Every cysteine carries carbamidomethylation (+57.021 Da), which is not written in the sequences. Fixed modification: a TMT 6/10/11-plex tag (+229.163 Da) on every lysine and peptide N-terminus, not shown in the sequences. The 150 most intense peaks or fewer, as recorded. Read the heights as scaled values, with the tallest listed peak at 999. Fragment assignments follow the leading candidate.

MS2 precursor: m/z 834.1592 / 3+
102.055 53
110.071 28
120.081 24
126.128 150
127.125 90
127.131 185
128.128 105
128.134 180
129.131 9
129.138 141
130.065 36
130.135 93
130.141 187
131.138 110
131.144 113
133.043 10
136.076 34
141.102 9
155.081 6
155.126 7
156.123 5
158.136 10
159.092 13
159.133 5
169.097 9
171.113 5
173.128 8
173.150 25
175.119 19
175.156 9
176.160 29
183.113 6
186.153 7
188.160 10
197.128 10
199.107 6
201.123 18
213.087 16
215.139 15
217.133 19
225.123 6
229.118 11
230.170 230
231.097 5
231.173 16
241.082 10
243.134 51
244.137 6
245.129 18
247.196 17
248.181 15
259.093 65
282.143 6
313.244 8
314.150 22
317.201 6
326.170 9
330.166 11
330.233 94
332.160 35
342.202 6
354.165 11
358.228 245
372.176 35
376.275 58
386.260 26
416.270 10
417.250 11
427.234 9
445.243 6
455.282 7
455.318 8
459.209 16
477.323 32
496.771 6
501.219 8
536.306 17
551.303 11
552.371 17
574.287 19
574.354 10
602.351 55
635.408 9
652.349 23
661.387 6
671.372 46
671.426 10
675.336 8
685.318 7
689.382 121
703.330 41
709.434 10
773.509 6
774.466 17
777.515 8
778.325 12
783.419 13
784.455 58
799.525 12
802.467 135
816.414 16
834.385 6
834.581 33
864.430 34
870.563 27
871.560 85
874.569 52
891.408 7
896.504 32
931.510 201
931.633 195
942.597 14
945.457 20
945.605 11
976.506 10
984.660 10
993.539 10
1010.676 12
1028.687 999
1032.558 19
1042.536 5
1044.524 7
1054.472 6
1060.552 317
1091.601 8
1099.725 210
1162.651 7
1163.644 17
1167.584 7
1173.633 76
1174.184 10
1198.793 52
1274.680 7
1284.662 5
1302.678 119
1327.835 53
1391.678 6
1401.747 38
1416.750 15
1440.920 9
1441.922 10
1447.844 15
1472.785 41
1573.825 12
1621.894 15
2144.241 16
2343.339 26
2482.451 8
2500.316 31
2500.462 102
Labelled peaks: [(376.275, "y1 +K"), (477.323, "y2 +T"), (931.633, "y4 +PK"), (1028.687, "y5 +P"), (1099.725, "y6 +A"), (1198.793, "y7 +V"), (1327.835, "y8 +E"), (1440.920, "y9 +I"), (358.228, "b1 +Q"), (455.282, "b2 +P"), (602.351, "b3 +F"), (689.382, "b4 +S"), (802.467, "b5 +I"), (931.510, "b6 +E"), (1060.552, "b7 +E"), (1173.633, "b8 +I"), (1302.678, "b9 +E"), (1401.747, "b10 +V"), (1472.785, "b11 +A"), (1010.676, "y5-18"), (671.372, "b4-18"), (784.455, "b5-18"), (1042.536, "b7-18"), (1284.662, "b9-18"), (330.233, "a1"), (574.354, "a3"), (661.387, "a4"), (774.466, "a5"), (1032.558, "a7"), (1274.680, "a9"), (2500.462, "parent"), (141.102, "internal AP-28"), (169.097, "internal AP"), (171.113, "internal VA"), (173.128, "internal SI-28"), (183.113, "internal SI-18"), (201.123, "internal SI"), (215.139, "internal IE-28"), (217.133, "internal PF-28"), (225.123, "internal IE-18"), (229.118, "internal EV"), (231.097, "internal EE-28"), (241.082, "internal EE-18"), (243.134, "internal IE"), (245.129, "internal PF"), (259.093, "internal EE"), (314.150, "internal PFS-18"), (330.166, "internal SIE"), (332.160, "internal PFS"), (342.202, "internal IEV"), (354.165, "internal IEE-18"), (372.176, "internal IEE"), (445.243, "internal PFSI"), (455.318, "internal PK"), (459.209, "internal SIEE"), (501.219, "internal EEIE"), (552.371, "internal PPK"), (574.287, "internal PFSIE"), (703.330, "internal PFSIEE"), (102.055, "E immonium"), (120.081, "F immonium"), (230.170, "intact tag"), (126.128, "reporter"), (127.125, "reporter"), (127.131, "reporter"), (128.128, "reporter"), (128.134, "reporter"), (129.131, "reporter"), (129.138, "reporter"), (130.135, "reporter"), (130.141, "reporter"), (131.138, "reporter"), (131.144, "reporter"), (231.173, "intact tag isotope"), (244.137, "internal IE isotope"), (1441.922, "y9 isotope")]
Rank 1: QPFSIEEIEVAPPKTK
Confidence: near certain, 99%
Modified residues: only the fixed ones
Elemental formula: C107[13C]12H193N22[15N]3O32
Theoretical neutral mass: 2499.4557 Da
Precursor mass error: +0.0 ppm
Bonds covered: 14 of 15
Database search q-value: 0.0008
Species: Homo sapiens
Precursor neutral mass: 2499.456 Da

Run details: Sample organism: Homo sapiens. The sample: material: esophageal biopsy; multiplexed: Barrett's esophagus, paired adjacent normal and non-Barrett's control biopsies. The peptides come from proteins digested with trypsin. Mass spectrometer used: Q Exactive HF-X. The peak lists were processed by MaxQuant, which moves fragments of known charge to their 1+ m/z.